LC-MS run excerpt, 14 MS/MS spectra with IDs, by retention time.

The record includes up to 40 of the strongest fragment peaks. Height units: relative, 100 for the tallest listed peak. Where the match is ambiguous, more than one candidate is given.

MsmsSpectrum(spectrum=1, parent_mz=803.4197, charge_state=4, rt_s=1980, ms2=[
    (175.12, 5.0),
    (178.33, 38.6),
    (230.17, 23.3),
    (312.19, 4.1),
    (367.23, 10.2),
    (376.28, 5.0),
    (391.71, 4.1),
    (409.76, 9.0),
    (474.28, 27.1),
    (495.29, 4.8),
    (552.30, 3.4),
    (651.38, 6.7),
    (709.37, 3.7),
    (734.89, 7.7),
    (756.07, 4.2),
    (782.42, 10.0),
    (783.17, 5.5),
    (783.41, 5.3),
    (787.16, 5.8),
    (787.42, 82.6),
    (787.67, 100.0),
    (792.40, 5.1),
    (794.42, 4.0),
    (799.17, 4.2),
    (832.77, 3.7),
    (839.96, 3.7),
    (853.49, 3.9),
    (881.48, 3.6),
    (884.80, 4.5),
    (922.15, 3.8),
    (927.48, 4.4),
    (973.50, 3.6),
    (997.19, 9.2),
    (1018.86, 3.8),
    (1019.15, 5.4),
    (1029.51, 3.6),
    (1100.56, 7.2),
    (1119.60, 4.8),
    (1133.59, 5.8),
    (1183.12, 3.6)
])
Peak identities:
- y1 +R, 175.12
- y5++, 409.76
- y6++ +E, 474.28
- y8 +GD, 1119.60
- y11++ +SYV, 734.89
- y12++ +D, 792.40
- y15+++ +GQK(tmt), 709.37
- b1 +(tmt)-H, 367.23
- b2 +Q, 495.29
- b3 +G, 552.30
- b4 +V, 651.38
- b5 +M, 782.42
- b5++, 391.71
- b6 +V, 881.48
- a6, 853.49
- parent-CH4SO++++, 787.42
- parent-NH3++++, 799.17
- tag ion, 230.17
- parent-CH4SO++++ iso1, 787.67
ID: (tmt)-HQGVMVGM(ox)GQK(tmt)DSYVGDEAQSK(tmt)R
Match confidence: very strong, 98%
Close rivals: n/a

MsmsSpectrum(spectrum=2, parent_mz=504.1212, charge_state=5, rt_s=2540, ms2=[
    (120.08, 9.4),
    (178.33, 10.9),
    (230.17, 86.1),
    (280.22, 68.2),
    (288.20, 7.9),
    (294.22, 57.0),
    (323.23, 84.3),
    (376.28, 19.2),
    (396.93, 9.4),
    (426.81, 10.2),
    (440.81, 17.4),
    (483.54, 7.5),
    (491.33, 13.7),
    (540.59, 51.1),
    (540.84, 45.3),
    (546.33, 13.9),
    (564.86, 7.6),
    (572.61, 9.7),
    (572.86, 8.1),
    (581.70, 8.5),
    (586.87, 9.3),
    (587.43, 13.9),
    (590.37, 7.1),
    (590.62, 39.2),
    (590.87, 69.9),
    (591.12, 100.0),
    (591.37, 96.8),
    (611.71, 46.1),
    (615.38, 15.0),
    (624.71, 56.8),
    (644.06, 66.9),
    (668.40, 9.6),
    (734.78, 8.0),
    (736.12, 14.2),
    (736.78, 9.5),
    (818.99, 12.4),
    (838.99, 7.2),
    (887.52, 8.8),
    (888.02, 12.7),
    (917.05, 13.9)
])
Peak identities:
- y1 +K(tmt), 376.28
- y3++ +LR, 323.23
- y6+++ +K(tmt)GE, 396.93
- y10++, 818.99
- y10+++, 546.33
- y12++ +PV, 917.05
- y12+++, 611.71
- y13+++ +P, 644.06
- b1 +(tmt)-K(tmt), 587.43
- b1++, 294.22
- b4++ +PPV, 440.81
- b5++ +T, 491.33
- b6++ +F, 564.86
- b10+++, 581.70
- b11+++ +E, 624.71
- b7-H2O++, 591.37
- Imm-F, 120.08
- tag ion, 230.17
ID: (tmt)-K(tmt)PPVTFAEK(tmt)GELRK(tmt)
Match confidence: very strong, 99%
Close rivals: n/a
Protein: Tripartite motif-containing protein 29 (TRIM29, Q14134)

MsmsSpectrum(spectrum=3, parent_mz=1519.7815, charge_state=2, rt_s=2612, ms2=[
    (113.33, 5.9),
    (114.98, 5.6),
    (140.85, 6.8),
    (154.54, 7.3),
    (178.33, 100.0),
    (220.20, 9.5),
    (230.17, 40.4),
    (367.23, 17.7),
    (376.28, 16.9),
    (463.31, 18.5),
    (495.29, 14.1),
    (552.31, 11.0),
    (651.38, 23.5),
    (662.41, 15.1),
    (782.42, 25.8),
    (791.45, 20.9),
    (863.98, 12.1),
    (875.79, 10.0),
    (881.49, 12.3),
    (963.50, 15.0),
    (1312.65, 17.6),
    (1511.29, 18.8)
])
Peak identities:
- y1 +K(tmt), 376.28
- y2 +S, 463.31
- y4 +AQ, 662.41
- y5 +E, 791.45
- y7 +GD, 963.50
- y10 +SYV, 1312.65
- b1 +(tmt)-H, 367.23
- b2 +Q, 495.29
- b3 +G, 552.31
- b4 +V, 651.38
- b5 +M, 782.42
- b6 +V, 881.49
- parent-NH3++, 1511.29
- tag ion, 230.17
ID: (tmt)-HQGVMVGMGQK(tmt)DSYVGDEAQSK(tmt)
Match confidence: very strong, 99%
Close rivals: n/a

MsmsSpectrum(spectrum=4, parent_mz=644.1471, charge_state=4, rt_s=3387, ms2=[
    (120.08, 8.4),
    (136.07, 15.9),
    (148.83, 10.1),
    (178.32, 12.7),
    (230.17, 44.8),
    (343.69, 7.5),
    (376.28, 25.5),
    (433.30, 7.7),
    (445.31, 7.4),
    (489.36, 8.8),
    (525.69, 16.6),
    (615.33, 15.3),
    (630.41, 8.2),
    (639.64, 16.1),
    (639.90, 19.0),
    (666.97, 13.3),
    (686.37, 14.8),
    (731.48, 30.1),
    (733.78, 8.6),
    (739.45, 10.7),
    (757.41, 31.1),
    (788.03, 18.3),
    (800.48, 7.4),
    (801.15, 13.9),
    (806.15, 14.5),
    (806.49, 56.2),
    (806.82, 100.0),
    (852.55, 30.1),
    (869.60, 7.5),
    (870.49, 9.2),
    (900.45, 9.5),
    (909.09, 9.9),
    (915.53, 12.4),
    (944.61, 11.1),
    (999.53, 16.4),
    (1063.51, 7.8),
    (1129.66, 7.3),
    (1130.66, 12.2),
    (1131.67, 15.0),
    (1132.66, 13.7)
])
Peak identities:
- y1 +K(tmt), 376.28
- y5++, 666.97
- y6++ +E, 731.48
- y7++ +L, 788.03
- y7+++, 525.69
- y8++ +E, 852.55
- y9++ +L, 909.09
- y10++ +A, 944.61
- y13+++ +QEA, 739.45
- b3 +(tmt)-QQE, 615.33
- b4 +A, 686.37
- b5 +A, 757.41
- b6 +L, 870.49
- b7 +E, 999.53
- parent-H2O++++, 639.64
- parent-NH3++++, 639.90
- tag ion, 230.17
ID: (tmt)-QQEAALELEELK(tmt)K(tmt)K(tmt)
Match confidence: very strong, 99%
Close rivals: n/a
Protein: Caldesmon (CALD1, Q05682)

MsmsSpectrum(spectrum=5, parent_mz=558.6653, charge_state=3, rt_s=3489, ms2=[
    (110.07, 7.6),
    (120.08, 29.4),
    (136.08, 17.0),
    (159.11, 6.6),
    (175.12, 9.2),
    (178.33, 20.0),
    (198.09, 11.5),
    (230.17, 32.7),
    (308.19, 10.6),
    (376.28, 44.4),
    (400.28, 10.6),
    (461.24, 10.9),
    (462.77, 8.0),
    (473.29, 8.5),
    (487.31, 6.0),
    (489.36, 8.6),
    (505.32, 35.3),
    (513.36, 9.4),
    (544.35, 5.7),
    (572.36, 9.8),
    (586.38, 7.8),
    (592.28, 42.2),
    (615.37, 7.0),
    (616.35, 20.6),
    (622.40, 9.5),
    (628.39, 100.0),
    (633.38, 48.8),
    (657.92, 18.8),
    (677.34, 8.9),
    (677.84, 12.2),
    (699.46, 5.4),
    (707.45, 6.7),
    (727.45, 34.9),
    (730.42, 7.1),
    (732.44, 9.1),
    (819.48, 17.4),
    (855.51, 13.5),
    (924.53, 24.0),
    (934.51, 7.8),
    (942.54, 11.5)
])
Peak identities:
- y1 +K(tmt), 376.28
- y2 +E, 505.32
- y3 +Q, 633.38
- y4 +V, 732.44
- y5 +S, 819.48
- b2 +(tmt)-GI, 400.28
- b3 +L, 513.36
- b4 +D, 628.39
- b5 +V, 727.45
- b6 +Q, 855.51
- b7 +S, 942.54
- y2-H2O, 487.31
- y3-H2O, 615.37
- y3-NH3, 616.35
- y3-H2O++, 308.19
- b7-H2O, 924.53
- a5, 699.46
- tag ion, 230.17
ID: (tmt)-GILDVQSVQEK(tmt)
Match confidence: very strong, 99%
Close rivals: n/a
Protein: Small VCP/p97-interacting protein (SVIP, Q8NHG7)

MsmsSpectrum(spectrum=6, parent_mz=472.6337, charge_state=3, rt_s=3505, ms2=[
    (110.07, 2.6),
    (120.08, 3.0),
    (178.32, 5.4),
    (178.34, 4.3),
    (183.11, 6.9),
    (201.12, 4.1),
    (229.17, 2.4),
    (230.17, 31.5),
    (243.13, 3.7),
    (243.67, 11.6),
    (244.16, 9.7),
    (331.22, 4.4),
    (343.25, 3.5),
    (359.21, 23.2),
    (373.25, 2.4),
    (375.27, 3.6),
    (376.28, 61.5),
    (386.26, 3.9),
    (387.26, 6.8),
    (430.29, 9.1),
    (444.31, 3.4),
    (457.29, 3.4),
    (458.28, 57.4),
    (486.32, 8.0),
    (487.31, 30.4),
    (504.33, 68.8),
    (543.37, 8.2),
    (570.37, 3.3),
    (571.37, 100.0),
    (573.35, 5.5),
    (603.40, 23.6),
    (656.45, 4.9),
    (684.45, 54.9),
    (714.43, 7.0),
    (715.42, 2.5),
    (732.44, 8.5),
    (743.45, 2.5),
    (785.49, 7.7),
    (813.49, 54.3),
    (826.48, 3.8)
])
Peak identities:
- y1 +K(tmt), 376.28
- y2 +Q, 504.33
- y3 +V, 603.40
- y4 +E, 732.44
- b1 +(tmt)-E, 359.21
- b2 +V, 458.28
- b3 +L, 571.37
- b4 +L, 684.45
- b5 +E, 813.49
- y2-H2O, 486.32
- y2-NH3, 487.31
- y2-NH3++, 244.16
- y4-H2O, 714.43
- y4-NH3, 715.42
- a1, 331.22
- a2, 430.29
- a3, 543.37
- a4, 656.45
- a5, 785.49
- internal-LE, 243.13
- tag ion, 230.17
ID: (tmt)-EVLLEVQK(tmt)
Match confidence: very strong, 99%
Close rivals: n/a
Protein: Protein kinase C and casein kinase substrate in neurons protein 2 (PACSIN2, Q9UNF0)

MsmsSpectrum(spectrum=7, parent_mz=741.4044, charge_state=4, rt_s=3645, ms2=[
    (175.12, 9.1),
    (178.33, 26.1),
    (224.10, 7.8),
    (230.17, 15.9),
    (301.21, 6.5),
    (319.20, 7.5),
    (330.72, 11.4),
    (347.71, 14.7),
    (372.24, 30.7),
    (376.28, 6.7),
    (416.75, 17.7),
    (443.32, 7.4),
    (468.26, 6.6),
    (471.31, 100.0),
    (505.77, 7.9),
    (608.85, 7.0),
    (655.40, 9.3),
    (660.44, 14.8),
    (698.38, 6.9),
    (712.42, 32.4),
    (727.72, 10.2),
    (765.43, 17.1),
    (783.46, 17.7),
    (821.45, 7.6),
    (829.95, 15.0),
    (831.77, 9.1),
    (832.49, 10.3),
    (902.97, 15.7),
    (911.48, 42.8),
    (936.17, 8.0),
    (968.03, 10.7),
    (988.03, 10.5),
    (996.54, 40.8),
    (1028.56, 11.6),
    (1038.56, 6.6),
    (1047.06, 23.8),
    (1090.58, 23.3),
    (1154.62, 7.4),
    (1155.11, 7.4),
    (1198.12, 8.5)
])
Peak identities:
- y1 +R, 175.12
- y3 +K(tmt)Q, 660.44
- y3++, 330.72
- y5 +GD, 832.49
- y5++, 416.75
- y8++ +LRD, 608.85
- y11++ +ALE, 765.43
- y12++ +E, 829.95
- y13++ +Y, 911.48
- y14++ +I, 968.03
- y15++ +G, 996.54
- y16++ +T, 1047.06
- y16+++, 698.38
- y17++ +S, 1090.58
- y20++ +SGA, 1198.12
- b1 +(tmt)-A, 301.21
- b2 +A, 372.24
- b3 +V, 471.31
- b5 +PS, 655.40
- b6 +G, 712.42
- b7 +A, 783.46
- b10 +STG, 1028.56
- y12-NH3++, 821.45
- y13-NH3++, 902.97
- y15-NH3++, 988.03
- a3, 443.32
- tag ion, 230.17
ID: (tmt)-AAVPSGASTGIYEALELRDGDK(tmt)QR
Match confidence: very strong, 99%
Close rivals: n/a
Protein: Gamma-enolase (ENO2, P09104)

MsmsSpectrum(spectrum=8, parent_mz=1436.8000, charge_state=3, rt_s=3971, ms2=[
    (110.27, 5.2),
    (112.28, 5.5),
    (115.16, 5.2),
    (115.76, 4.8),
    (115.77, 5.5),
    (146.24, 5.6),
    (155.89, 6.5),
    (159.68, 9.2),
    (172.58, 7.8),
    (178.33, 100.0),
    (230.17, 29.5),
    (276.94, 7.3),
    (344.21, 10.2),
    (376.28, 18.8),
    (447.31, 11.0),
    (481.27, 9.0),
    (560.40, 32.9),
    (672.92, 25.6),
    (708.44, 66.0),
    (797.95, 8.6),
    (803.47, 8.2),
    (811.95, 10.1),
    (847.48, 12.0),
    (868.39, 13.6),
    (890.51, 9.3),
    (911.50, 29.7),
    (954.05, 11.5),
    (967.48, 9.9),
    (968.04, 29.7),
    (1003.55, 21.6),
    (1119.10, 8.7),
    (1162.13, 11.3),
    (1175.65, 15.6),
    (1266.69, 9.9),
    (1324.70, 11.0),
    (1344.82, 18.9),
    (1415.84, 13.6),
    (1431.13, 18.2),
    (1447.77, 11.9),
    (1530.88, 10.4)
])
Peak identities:
- y1 +K(tmt), 376.28
- y2 +A, 447.31
- y3 +L, 560.40
- y5 +QD, 803.47
- y6 +S, 890.51
- y8 +PK(tmt), 1344.82
- y8++, 672.92
- y9 +A, 1415.84
- y9++, 708.44
- y10 +D, 1530.88
- b1 +(tmt)-N, 344.21
- b2 +H, 481.27
- b5 +EEE, 868.39
- b6 +V, 967.48
- b7 +K(tmt), 1324.70
- b10++ +GLQ, 811.95
- b11++ +A, 847.48
- b12++ +Q, 911.50
- b13++ +I, 968.04
- b14++ +A, 1003.55
- b17++ +SSG, 1119.10
- b18++ +L, 1175.65
- b20-H2O++, 1266.69
- parent-NH3+++, 1431.13
- tag ion, 230.17
ID: (tmt)-NHEEEVK(tmt)GLQAQIASSGLTVEVDAPK(tmt)SQDLAK(tmt)
Match confidence: very strong, 99%
Close rivals: n/a
Protein: Keratin, type I cytoskeletal 18 (KRT18, P05783)

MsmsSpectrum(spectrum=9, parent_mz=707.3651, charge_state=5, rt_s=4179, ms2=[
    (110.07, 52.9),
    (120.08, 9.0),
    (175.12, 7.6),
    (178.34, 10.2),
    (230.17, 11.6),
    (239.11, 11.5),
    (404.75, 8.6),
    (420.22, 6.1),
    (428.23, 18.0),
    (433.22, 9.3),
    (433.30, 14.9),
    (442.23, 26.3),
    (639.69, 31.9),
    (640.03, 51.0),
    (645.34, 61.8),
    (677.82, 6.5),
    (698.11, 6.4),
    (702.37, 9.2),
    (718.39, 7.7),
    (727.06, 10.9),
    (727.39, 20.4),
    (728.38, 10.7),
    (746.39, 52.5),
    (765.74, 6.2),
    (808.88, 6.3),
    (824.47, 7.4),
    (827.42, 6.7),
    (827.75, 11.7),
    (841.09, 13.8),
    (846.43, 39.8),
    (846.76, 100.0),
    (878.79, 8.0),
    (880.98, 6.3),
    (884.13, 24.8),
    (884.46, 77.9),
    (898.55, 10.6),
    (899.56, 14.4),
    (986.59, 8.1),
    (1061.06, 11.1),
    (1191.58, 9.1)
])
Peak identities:
- y1 +R, 175.12
- y4++ +EFK(tmt), 404.75
- y13+++, 639.69
- y15+++ +FD, 727.06
- y18+++ +GED, 827.42
- y19+++ +G, 846.43
- y20+++ +L, 884.13
- b5, 645.34
- b6 +T, 746.39
- b7++ +H, 442.23
- b12++, 677.82
- b14++ +FD, 808.88
- b6-H2O, 728.38
- b7-H2O++, 433.22
- a6, 718.39
- internal-TH, 239.11
- Imm-H, 110.07
- Imm-F, 120.08
- tag ion, 230.17
- y13+++ iso1, 640.03
- y15+++ iso1, 727.39
- y18+++ iso1, 827.75
- y19+++ iso1, 846.76
ID: (tmt)-ATAGDTHLGGEDFDNRLVNHFVEEFK(tmt)R
Match confidence: strong, 90%
Close rivals: n/a
Protein: Heat shock 70 kDa protein 1A (HSPA1A, P0DMV8)

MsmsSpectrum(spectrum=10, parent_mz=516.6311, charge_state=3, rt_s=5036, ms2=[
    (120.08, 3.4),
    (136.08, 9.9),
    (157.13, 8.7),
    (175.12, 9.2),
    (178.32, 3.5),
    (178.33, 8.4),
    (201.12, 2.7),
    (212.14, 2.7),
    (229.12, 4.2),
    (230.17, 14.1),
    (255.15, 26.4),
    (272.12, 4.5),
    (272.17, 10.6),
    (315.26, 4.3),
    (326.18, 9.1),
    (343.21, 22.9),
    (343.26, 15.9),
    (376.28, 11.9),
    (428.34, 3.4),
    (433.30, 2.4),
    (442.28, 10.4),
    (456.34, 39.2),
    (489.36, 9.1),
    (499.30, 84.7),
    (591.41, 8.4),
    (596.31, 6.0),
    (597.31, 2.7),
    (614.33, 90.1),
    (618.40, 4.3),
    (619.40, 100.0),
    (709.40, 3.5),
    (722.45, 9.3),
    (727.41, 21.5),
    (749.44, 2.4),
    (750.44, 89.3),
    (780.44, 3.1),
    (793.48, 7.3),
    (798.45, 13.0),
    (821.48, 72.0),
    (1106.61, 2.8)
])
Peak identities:
- y1 +R, 175.12
- y2 +P, 272.17
- y3 +A, 343.21
- y4 +V, 442.28
- y5 +G, 499.30
- y6 +D, 614.33
- y7 +I, 727.41
- y8 +A, 798.45
- b1 +(tmt)-L, 343.26
- b2 +L, 456.34
- b3 +Y, 619.40
- b4 +M, 750.44
- b5 +A, 821.48
- b8 +IDG, 1106.61
- y2-NH3, 255.15
- y3-NH3, 326.18
- y6-H2O, 596.31
- y7-H2O, 709.40
- y8-H2O, 780.44
- a1, 315.26
- a2, 428.34
- a3, 591.41
- a4, 722.45
- a5, 793.48
- internal-ID-CO, 201.12
- internal-ID, 229.12
- internal-DGV, 272.12
- Imm-Y, 136.08
- tag ion, 230.17
ID: (tmt)-LLYMAIDGVAPR
Match confidence: very strong, 99%
Close rivals: n/a
Protein: 5'-3' exoribonuclease 2 (XRN2, Q9H0D6)

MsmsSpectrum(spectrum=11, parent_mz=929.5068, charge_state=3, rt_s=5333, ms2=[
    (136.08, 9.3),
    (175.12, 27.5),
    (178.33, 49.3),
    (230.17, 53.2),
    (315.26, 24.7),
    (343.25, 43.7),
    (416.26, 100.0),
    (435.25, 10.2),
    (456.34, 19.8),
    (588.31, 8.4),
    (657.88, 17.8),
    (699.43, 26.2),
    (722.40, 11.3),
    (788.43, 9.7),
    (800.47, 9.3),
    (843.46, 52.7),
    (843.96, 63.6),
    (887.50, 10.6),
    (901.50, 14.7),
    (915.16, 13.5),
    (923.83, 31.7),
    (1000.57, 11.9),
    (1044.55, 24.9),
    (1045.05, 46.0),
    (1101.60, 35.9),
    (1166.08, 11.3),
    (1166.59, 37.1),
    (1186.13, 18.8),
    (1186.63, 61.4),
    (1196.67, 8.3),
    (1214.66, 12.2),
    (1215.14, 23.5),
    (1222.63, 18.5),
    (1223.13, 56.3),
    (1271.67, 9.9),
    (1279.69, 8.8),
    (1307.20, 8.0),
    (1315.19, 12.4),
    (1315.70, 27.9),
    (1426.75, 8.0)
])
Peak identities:
- y1 +R, 175.12
- y4 +GIA, 416.26
- y6 +GD, 588.31
- y8 +SI, 788.43
- y9 +L, 901.50
- y10 +V, 1000.57
- y13++ +TGR, 657.88
- y14++ +E, 722.40
- y16++ +LE, 843.46
- y20++, 1044.55
- y23++ +GAD, 1166.08
- y24++ +L, 1222.63
- b1 +(tmt)-I, 343.25
- b2 +L, 456.34
- b5 +GAD, 699.43
- b6 +T, 800.47
- b7 +S, 887.50
- b9 +VD, 1101.60
- b21++, 1186.13
- b22++ +G, 1214.66
- y14-NH3, 1426.75
- b10-H2O, 1196.67
- a1, 315.26
- parent-NH3+++, 923.83
- tag ion, 230.17
- y16++ iso1, 843.96
- y20++ iso1, 1045.05
ID: (tmt)-ILGADTSVDLEETGRVLSIGDGIAR
Match confidence: very strong, 99%
Close rivals: n/a
Protein: ATP synthase F(1) complex subunit alpha, mitochondrial (ATP5F1A, P25705)

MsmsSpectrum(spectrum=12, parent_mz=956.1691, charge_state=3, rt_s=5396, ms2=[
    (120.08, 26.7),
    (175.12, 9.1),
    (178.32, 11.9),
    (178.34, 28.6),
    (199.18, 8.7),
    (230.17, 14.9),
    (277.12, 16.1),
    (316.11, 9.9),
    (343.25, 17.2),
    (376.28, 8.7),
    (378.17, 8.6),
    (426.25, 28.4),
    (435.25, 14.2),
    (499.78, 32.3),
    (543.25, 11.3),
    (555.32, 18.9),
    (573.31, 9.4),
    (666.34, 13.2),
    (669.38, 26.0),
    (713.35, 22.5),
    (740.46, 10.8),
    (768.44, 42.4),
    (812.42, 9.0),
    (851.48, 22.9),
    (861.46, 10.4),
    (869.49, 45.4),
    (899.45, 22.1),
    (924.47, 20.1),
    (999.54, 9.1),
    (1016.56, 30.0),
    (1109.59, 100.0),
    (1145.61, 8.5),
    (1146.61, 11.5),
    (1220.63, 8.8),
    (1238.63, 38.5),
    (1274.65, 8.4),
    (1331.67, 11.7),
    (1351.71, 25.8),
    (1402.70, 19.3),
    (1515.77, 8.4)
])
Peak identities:
- y1 +R, 175.12
- y4 +HAC(cam), 543.25
- y6 +GI, 713.35
- y7 +V, 812.42
- y8 +S, 899.45
- y10 +PL, 1109.59
- y11 +E, 1238.63
- y12 +I, 1351.71
- b1 +(tmt)-L, 343.25
- b4 +PDN, 669.38
- b5 +V, 768.44
- b6 +T, 869.49
- b7 +F, 1016.56
- b8 +E, 1145.61
- b9 +E, 1274.65
- b10 +G, 1331.67
- b11 +A, 1402.70
- y11-H2O, 1220.63
- b6-H2O, 851.48
- b7-NH3, 999.54
- internal-FE, 277.12
- internal-EEG, 316.11
- internal-TFE, 378.17
- Imm-F, 120.08
- tag ion, 230.17
- b8 iso1, 1146.61
ID: (tmt)-LPDNVTFEEGALIEPLSVGIHAC(cam)R
Match confidence: very strong, 99%
Close rivals: n/a
Protein: Sorbitol dehydrogenase (SORD, Q00796)

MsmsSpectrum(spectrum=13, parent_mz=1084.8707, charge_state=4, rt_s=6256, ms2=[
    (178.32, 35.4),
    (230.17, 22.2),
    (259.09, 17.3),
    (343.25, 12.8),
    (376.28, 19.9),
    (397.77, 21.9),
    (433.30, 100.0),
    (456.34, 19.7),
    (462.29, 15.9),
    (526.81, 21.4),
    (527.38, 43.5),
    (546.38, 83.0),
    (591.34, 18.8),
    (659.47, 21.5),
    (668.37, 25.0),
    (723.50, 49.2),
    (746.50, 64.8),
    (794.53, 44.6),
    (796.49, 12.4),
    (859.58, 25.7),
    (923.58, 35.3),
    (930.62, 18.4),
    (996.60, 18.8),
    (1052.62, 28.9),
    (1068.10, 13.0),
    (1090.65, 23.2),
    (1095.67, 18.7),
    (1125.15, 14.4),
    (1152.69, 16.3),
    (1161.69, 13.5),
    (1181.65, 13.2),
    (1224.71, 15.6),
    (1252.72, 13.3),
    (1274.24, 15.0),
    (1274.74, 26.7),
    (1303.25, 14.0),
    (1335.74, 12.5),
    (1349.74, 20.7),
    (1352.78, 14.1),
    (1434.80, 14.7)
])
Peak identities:
- y1 +K(tmt), 376.28
- y2 +G, 433.30
- y3 +L, 546.38
- y4 +I, 659.47
- y5 +S, 746.50
- y6 +I, 859.58
- y7 +A, 930.62
- y8 +C(cam), 1090.65
- y9 +A, 1161.69
- y11 +GM, 1349.74
- b1 +(tmt)-L, 343.25
- b2 +I, 456.34
- b3 +A, 527.38
- b5 +PV, 723.50
- b6 +A, 794.53
- b7 +E, 923.58
- b8 +E, 1052.62
- b9 +E, 1181.65
- b16++, 1068.10
- b19++ +ITV, 1224.71
- b20++ +V, 1274.24
- b11-H2O, 1335.74
- b12-H2O, 1434.80
- internal-EE, 259.09
- internal-PNNK(tmt)I, 796.49
- tag ion, 230.17
- b20++ iso1, 1274.74
ID: (tmt)-LIAPVAEEEATVPNNK(tmt)ITVVGVGQVGMAC(cam)AISILGK(tmt)
Match confidence: very strong, 99%
Close rivals: n/a
Protein: L-lactate dehydrogenase B chain (LDHB, P07195)

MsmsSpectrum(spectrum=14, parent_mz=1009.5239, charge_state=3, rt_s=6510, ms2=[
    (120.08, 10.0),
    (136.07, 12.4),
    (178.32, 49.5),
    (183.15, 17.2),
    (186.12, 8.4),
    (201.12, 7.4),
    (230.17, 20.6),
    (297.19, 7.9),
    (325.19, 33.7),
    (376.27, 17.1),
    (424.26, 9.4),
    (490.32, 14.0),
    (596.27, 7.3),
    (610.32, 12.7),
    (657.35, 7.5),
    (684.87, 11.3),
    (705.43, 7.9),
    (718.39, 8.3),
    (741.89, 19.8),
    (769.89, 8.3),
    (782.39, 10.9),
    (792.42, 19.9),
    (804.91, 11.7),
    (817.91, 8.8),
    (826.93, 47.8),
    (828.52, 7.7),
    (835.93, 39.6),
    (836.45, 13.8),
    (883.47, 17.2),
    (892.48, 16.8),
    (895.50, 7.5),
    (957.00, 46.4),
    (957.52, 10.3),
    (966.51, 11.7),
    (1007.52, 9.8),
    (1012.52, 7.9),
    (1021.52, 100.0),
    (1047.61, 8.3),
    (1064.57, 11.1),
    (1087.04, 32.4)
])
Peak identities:
- b5, 828.52
- b9++, 684.87
- b10++ +N, 741.89
- b11++ +T, 792.42
- b12++ +S, 835.93
- b13++ +I, 892.48
- b14++ +E, 957.00
- b15++ +E, 1021.52
- b16++ +M, 1087.04
- b12-H2O++, 826.93
- b13-H2O++, 883.47
- b15-H2O++, 1012.52
- internal-SI, 201.12
- internal-PLN, 325.19
- internal-PLNV, 424.26
- internal-PLNVAD, 610.32
- Imm-F, 120.08
- Imm-Y, 136.07
- tag ion, 230.17
ID: (tmt)-TLRDIETFYNTSIEEMPLNVADLI
Match confidence: strong, 90%
Close rivals: n/a
Protein: Eukaryotic initiation factor 4A-I (EIF4A1, P60842)

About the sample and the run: Taxonomy: Homo sapiens. Recorded for this sample: material: cultured cells. Protein cleavage by trypsin. Acquisition details: instrument Orbitrap Fusion Lumos, fragmentation HCD.